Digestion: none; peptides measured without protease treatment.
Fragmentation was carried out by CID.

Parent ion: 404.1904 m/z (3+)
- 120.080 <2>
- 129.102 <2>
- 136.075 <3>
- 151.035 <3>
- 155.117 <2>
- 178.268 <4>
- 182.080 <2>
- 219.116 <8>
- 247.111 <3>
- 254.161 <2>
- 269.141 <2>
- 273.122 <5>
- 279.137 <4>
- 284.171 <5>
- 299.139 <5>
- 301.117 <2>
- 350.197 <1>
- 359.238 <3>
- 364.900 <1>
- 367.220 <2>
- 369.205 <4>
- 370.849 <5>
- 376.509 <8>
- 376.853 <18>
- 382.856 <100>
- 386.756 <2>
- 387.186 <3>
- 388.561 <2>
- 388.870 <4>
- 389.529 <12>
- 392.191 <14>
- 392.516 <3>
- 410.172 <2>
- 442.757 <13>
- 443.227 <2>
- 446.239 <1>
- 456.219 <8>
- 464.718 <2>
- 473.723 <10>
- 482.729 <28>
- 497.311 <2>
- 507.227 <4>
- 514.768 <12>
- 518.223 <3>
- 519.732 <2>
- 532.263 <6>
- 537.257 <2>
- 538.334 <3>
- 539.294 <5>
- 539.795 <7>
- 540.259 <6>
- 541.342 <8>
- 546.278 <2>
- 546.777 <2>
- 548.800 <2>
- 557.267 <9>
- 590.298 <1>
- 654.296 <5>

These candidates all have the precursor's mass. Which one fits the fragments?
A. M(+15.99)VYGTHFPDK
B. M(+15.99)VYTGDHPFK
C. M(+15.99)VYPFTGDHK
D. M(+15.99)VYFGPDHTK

The answer is M(+15.99)VYPFTGDHK, option C. The b and y ions that match come to 4 for A, 4 for B, 10 for C and 4 for D.

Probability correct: 0.99
Peak assignments: 382.856 (prec-CH4SO³⁺), 482.729 (y8²⁺), 392.191 (y7-H2O²⁺), 473.723 (y8-H2O²⁺), 557.267 (y5), 456.219 (y4), 219.116 (a2), 532.263 (y9²⁺), 284.171 (y2), 654.296 (b5), 279.137 (y5²⁺), 507.227 (b4), 247.111 (b2), 518.223 (internal PFTGD), 136.075 (Imm-Y), 120.080 (Imm-F), 410.172 (b3), 129.102 (y1-H2O), 443.227 (b4-CH4SO), 590.298 (b5-CH4SO)